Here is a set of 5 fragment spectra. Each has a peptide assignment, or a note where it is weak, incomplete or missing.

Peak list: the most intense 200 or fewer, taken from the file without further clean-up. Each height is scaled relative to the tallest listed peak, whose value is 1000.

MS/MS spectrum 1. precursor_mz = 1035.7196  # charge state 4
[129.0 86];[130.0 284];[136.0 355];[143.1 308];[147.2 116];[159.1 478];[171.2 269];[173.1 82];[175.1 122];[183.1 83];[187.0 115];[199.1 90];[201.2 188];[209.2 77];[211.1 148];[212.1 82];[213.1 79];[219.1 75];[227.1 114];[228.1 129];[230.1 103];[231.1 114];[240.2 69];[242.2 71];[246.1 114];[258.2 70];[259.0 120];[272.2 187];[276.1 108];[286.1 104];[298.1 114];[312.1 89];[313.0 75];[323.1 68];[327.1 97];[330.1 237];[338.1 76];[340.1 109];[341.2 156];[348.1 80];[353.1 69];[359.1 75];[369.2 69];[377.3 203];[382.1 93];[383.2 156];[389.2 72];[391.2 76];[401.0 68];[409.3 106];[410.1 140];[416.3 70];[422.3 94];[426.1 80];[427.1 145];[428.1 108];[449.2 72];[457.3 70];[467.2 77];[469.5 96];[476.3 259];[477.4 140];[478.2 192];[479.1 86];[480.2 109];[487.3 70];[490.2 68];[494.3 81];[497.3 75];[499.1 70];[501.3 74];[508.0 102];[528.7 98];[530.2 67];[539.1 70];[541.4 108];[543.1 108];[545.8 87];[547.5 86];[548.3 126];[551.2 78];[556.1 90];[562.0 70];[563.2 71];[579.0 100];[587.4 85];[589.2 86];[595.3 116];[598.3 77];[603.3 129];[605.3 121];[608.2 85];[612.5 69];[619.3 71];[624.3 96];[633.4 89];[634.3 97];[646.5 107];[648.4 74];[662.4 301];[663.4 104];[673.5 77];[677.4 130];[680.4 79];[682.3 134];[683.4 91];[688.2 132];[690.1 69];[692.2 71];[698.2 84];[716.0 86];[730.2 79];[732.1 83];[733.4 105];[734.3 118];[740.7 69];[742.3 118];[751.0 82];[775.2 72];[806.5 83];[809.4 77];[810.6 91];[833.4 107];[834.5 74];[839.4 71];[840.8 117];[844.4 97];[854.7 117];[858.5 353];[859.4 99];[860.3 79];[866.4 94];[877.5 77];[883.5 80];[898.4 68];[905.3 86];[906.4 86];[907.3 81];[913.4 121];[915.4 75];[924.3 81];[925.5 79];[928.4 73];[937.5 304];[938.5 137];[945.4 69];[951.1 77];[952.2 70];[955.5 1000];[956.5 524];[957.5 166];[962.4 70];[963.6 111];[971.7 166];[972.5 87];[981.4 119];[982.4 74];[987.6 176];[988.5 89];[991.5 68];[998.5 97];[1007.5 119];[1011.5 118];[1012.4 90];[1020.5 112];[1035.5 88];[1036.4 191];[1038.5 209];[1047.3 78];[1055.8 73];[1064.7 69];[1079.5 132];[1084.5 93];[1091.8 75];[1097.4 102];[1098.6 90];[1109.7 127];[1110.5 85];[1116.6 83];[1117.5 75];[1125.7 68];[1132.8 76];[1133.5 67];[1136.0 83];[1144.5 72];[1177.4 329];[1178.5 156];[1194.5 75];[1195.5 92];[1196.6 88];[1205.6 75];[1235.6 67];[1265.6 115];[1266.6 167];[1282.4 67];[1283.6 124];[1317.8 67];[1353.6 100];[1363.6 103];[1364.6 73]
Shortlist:
- AVTSAEERS(ph)PSWISASMTEPLEHAEGVAT(ph)PPVGEVTEK | fairly high
- AVTS(ph)AEERSPSWISASMTEPLEHAEGVAT(ph)PPVGEVTEK | very low
Error: +0.2 ppm
Share of listed intensity explained: 25%
Bond coverage: 12 of 37
Precursor neutral mass: 4138.849 Da
Order not fixed by the main ion series: A1-V2, S4-R8, S9-S11, W12-E19, P20-T29, P31-V32, T36-E37
Explained peaks under the best match: 147.2 y1 +K, 377.3 y3 +TE, 476.3 y4 +V, 605.3 y5 +E, 662.4 y6 +G, 858.5 y8 +PV, 955.5 y9 +P, 1020.5 y19^2+, 171.2 b2 +AV, 272.2 b3 +T, 844.4 b8, 1195.5 b11 +S(ph)PS, 598.3 b11^2+, 258.2 y2-18, 1038.5 y10-98, 341.2 b4-18, 913.4 b9-98, 457.3 b9-98^2+, 937.5 b18-98^2+, 143.1 a2, 1363.6 y13 or b12-18, 159.1 imm W, 663.4 y6 isotope, 859.4 y8 isotope, 956.5 y9 isotope

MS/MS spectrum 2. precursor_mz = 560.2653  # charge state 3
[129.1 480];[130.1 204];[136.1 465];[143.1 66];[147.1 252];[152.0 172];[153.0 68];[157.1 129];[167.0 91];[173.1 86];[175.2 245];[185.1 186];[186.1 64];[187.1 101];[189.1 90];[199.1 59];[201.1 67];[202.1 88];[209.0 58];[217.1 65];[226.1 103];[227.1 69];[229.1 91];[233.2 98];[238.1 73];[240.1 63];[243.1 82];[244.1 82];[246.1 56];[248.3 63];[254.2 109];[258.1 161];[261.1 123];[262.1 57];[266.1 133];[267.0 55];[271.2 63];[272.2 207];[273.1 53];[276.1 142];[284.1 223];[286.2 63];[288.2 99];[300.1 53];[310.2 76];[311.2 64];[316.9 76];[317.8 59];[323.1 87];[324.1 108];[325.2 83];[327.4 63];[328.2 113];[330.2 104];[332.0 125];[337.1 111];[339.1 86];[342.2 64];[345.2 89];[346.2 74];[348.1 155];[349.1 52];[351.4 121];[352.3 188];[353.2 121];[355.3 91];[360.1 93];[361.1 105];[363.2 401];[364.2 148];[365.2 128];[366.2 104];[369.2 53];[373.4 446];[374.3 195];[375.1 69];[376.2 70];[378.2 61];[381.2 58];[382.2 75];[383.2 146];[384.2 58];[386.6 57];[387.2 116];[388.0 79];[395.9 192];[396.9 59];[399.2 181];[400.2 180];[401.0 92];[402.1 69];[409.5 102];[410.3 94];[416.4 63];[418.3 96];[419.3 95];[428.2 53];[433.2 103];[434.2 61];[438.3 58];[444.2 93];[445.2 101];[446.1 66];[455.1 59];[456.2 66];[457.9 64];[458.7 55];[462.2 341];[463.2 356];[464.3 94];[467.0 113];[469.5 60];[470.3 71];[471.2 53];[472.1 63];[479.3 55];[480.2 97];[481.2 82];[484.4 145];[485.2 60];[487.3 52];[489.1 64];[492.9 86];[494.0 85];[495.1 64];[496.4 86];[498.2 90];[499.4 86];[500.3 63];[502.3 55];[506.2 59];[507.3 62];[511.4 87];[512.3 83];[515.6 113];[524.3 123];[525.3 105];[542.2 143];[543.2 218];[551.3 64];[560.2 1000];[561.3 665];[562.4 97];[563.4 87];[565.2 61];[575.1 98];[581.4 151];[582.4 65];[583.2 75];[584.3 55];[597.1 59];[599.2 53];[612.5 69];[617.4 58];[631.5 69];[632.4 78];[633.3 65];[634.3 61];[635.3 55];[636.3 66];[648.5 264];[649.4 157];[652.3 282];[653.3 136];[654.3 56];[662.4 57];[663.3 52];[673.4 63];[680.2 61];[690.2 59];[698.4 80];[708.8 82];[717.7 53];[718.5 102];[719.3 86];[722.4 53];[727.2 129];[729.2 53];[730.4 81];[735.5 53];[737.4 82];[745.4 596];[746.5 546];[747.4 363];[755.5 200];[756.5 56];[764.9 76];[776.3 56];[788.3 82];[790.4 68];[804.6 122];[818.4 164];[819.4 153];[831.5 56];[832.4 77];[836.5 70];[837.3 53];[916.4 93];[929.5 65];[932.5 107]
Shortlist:
- AGGGRPSS(ph)PSPSVVSEK | low
- AGGGRPS(ph)SPSPSVVSEK | very low
- AGGGRPSSPS(ph)PSVVSEK | very low
Precursor neutral mass: 1677.774 Da
Explained peaks under the best match: 147.1 y1 +K, 276.1 y2 +E, 363.2 y3 +S, 462.2 y4 +V, 648.5 y6 +SV, 745.4 y7 +P, 373.4 y7^2+, 832.4 y8 +S, 929.5 y9 +P, 129.1 b2 +AG, 243.1 b4 +GG, 399.2 b5 +R, 583.2 b7 +PS, 755.5 y16-98^2+, 652.3 b8-98

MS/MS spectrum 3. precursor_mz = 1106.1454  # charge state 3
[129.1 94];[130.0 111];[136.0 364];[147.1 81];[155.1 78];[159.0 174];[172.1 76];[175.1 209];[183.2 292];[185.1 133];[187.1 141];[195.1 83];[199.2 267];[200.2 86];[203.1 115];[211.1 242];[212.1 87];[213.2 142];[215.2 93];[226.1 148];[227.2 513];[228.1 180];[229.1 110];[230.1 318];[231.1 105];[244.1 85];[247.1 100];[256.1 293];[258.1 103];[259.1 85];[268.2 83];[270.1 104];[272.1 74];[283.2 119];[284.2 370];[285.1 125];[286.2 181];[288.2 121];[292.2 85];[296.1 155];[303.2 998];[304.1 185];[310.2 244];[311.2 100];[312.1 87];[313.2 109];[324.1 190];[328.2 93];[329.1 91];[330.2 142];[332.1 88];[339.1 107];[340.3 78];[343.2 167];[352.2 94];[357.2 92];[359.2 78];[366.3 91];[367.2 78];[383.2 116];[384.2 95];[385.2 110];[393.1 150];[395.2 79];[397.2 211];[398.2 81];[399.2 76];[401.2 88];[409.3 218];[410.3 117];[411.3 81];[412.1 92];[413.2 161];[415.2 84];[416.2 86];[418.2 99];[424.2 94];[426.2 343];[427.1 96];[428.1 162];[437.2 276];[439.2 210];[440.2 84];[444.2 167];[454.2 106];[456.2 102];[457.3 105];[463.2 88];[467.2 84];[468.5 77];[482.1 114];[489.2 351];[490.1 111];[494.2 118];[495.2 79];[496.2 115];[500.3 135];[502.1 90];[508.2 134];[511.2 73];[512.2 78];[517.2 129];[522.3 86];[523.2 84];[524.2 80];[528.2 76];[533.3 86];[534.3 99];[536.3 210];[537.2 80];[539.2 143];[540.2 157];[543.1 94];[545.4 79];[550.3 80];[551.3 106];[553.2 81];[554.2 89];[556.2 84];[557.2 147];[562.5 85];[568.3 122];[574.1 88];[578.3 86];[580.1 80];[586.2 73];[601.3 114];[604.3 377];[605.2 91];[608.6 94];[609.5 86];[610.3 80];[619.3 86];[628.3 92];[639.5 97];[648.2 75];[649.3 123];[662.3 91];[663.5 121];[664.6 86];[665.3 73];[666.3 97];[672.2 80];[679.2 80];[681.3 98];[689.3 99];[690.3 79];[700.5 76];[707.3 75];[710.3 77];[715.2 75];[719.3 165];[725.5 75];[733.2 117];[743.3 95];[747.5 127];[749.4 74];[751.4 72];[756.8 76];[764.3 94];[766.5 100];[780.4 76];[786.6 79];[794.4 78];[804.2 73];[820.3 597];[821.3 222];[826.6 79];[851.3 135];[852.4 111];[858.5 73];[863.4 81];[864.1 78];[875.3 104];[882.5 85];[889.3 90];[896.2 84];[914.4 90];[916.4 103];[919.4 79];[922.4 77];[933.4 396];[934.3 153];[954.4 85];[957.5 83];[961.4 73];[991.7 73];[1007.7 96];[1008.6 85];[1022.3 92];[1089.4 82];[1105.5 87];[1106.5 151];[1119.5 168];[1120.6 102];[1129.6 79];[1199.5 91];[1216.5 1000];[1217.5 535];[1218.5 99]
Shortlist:
- ETPEPLVEEGPQS(ph)PEGESQPWLTDDADQR | low
- ETPEPLVEEGPQSPEGES(ph)QPWLTDDADQR | very low
Precursor neutral mass: 3315.414 Da
Explained peaks under the best match: 175.1 y1 +R, 303.2 y2 +Q, 418.2 y3 +D, 489.2 y4 +A, 604.3 y5 +D, 719.3 y6 +D, 820.3 y7 +T, 933.4 y8 +L, 1119.5 y9 +W, 1216.5 y10 +P, 922.4 y16^2+, 328.2 b3 +ETP, 554.2 b5 +EP, 766.5 b7 +LV, 586.2 y5-18, 536.3 b5-18, 649.3 b6-18, 203.1 a2, 159.0 imm W, 490.1 y4 isotope, 537.2 b5-18 isotope, 605.2 y5 isotope, 821.3 y7 isotope, 934.3 y8 isotope, 1120.6 y9 isotope, 1217.5 y10 isotope

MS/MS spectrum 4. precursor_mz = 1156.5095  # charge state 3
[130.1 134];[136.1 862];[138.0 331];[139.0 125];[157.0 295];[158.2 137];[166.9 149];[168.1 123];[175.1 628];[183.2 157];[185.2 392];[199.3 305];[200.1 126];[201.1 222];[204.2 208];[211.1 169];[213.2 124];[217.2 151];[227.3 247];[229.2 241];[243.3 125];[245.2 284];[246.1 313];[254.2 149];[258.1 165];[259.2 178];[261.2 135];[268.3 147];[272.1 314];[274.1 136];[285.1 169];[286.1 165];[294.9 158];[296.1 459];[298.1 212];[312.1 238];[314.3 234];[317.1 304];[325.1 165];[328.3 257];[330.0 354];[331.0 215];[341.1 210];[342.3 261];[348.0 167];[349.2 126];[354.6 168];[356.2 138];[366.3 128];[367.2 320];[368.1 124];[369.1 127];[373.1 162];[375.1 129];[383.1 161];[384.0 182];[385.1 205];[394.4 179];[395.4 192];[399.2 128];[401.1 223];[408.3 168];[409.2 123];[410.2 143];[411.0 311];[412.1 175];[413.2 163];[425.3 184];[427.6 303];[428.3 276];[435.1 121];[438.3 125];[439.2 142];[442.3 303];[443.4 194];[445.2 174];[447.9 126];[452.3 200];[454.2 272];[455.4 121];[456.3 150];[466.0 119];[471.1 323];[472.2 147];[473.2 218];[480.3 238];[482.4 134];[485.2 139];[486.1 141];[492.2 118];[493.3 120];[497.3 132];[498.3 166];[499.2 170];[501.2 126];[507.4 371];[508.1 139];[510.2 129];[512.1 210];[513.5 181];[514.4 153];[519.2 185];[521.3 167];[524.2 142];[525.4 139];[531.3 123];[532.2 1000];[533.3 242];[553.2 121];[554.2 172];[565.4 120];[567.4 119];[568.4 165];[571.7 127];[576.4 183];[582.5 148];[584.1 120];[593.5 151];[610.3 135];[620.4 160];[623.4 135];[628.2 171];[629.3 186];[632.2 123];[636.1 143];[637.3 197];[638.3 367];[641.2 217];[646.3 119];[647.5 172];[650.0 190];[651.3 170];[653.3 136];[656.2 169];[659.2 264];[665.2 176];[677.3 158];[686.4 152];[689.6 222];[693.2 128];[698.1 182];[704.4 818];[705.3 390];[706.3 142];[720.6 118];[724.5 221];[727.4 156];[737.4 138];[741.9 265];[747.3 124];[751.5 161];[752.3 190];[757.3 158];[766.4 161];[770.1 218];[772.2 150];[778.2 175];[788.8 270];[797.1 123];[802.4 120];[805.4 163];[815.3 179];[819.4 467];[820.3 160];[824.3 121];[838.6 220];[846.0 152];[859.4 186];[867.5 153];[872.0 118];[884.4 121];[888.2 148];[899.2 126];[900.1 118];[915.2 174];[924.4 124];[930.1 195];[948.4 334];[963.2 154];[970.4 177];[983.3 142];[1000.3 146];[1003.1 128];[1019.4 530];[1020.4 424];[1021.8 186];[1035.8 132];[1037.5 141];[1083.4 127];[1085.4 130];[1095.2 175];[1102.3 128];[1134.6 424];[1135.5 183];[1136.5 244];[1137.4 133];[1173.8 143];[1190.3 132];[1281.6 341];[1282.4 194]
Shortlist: no reliable match
Precursor neutral mass: 3466.507 Da

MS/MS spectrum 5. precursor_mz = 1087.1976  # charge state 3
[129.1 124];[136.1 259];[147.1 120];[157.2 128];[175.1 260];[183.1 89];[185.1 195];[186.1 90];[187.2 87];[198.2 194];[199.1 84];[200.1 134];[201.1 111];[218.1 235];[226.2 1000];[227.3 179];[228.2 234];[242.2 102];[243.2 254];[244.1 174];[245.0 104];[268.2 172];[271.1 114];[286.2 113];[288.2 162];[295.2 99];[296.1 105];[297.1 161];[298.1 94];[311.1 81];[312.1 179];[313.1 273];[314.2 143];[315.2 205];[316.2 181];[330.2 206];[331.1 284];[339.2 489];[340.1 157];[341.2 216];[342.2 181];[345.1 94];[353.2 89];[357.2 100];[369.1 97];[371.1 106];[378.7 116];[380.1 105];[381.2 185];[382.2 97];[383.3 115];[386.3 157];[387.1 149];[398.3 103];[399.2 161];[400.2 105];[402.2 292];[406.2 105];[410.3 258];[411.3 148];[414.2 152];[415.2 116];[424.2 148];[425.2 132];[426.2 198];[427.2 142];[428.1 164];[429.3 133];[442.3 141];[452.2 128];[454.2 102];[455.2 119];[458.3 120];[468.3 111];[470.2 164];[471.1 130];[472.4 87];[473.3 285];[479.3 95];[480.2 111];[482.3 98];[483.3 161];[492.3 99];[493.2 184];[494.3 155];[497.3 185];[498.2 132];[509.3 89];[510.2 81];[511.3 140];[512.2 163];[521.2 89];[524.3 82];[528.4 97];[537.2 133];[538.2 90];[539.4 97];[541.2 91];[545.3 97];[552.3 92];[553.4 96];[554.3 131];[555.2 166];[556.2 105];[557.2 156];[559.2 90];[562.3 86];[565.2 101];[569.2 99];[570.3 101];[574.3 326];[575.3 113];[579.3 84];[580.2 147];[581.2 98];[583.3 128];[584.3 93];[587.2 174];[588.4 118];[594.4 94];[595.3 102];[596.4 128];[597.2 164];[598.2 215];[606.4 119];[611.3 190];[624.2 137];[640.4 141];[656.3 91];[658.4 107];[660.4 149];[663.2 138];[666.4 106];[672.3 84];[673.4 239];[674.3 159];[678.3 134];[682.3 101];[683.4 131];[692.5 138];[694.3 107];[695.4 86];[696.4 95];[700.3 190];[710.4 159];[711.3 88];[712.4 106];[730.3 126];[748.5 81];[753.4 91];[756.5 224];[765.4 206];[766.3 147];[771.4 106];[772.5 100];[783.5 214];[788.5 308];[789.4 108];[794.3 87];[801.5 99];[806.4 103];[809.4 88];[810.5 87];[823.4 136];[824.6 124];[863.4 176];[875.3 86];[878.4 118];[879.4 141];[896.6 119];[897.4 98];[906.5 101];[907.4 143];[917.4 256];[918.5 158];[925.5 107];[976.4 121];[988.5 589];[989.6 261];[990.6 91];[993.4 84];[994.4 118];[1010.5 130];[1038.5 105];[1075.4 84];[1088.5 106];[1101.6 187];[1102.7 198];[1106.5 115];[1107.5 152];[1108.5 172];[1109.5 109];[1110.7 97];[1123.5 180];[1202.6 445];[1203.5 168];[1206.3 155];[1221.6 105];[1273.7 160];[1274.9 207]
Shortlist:
- LSNVSSS(ph)GS(ph)INLLESPQLATLAEDVTAALAK | very low
- LSNVSS(ph)SGS(ph)INLLESPQLATLAEDVTAALAK | very low
- LSNVS(ph)SSGS(ph)INLLESPQLATLAEDVTAALAK | very low
- LSNVSS(ph)S(ph)GSINLLESPQLATLAEDVTAALAK | very low
Precursor neutral mass: 3258.571 Da
Explained peaks under the best match: 147.1 y1 +K, 218.1 y2 +A, 331.1 y3 +L, 402.2 y4 +A, 473.3 y5 +A, 574.3 y6 +T, 673.4 y7 +V, 788.5 y8 +D, 917.4 y9 +E, 988.5 y10 +A, 1101.6 y11 +L, 1202.6 y12 +T, 1273.7 y13 +A, 806.4 y16^2+ +PQL, 315.2 b3 +LSN, 414.2 b4 +V, 1206.3 b11, 183.1 b2-18, 297.1 b3-18, 483.3 b5-18, 570.3 b6-18, 794.3 b8-18, 1221.6 b12-98, 575.3 y6 isotope, 789.4 y8 isotope, 918.5 y9 isotope, 989.6 y10 isotope, 1203.5 y12 isotope

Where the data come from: The sample was prepared from Mus musculus. Instrument = Orbitrap Fusion Lumos. Fragment m/z values are accurate only to about 0.5.